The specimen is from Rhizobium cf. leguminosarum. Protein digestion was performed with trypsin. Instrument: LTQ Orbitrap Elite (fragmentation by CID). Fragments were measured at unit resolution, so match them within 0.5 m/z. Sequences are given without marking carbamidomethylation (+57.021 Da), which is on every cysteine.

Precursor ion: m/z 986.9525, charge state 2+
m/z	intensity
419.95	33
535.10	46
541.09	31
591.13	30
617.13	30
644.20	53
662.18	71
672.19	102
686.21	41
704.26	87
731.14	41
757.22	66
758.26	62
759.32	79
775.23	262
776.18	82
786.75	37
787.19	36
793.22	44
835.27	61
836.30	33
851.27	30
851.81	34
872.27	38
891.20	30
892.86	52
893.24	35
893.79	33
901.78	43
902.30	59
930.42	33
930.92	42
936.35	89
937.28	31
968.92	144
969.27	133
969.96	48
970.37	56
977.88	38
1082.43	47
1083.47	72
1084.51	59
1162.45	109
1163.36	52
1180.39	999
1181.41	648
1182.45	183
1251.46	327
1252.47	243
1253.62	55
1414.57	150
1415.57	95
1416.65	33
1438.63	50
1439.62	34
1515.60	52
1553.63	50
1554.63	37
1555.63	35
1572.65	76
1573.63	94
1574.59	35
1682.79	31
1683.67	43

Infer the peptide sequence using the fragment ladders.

For the precursor at m/z 986.9525 in charge state 2+, the neutral mass is 1971.890 Da.

Reading from the C-terminal end, the y series starts at water plus a proton (19.018):
y(n) 535.10: +516.08 = a gap (residues unknown)
y(n) 672.19: +137.09 = H
y(n) 835.27: +163.08 = Y
y(n) 936.35: +101.08 = T
y(n) 1083.47: +147.12 = F
y(n) 1180.39: +96.92 = P
y(n) 1251.46: +71.07 = A
y(n) 1414.57: +163.11 = Y
y(n) 1515.60: +101.03 = T
y(n) 1572.65: +57.05 = G
Remaining mass between the last y ion and MH+: 400.25 = a gap (residues unknown)

Stepping through the b ions from the N-terminus, beginning from a proton (1.007):
b(n) 793.22: +792.21 = a gap (residues unknown)
b(n) 1438.63: +645.41 = a gap (residues unknown)
b(n) 1553.63: +115.00 = D
b(n) 1682.79: +129.16 = E
Interval from the last b ion to the full peptide (MH+ less H2O): 272.10 = a gap (residues unknown)

Combined: (400.25 Da)GTYAPFTYHDE(272.10 Da). These steps give only the mass of each gap.

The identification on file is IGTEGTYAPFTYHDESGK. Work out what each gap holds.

400.25 = IGTE (calculated 400.196)
272.10 = SGK (calculated 272.148)
Total: 1971.885 Da calculated, 1971.890 Da from the precursor.

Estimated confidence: high
Assigned peaks:
- y5, 535.10
- y6, 672.19
- b7-H2O, 704.26
- b8-H2O, 775.23
- b8-H2O M+1, 776.18
- y14++, 786.75
- b8, 793.22
- y7, 835.27
- y7 M+1, 836.30
- y15++, 851.27
- b9-H2O, 872.27
- y17++, 930.42
- y8, 936.35
- y8 M+1, 937.28
- parent-H2O++, 977.88
- y9, 1083.47
- y9 M+1, 1084.51
- y10-H2O, 1162.45
- y10, 1180.39
- y10 M+1, 1181.41
- y11, 1251.46
- y11 M+1, 1252.47
- y12, 1414.57
- y12 M+1, 1415.57
- b13, 1438.63
- b13 M+1, 1439.62
- y13, 1515.60
- b14, 1553.63
- y14, 1572.65
- b15, 1682.79
- y15-H2O, 1683.67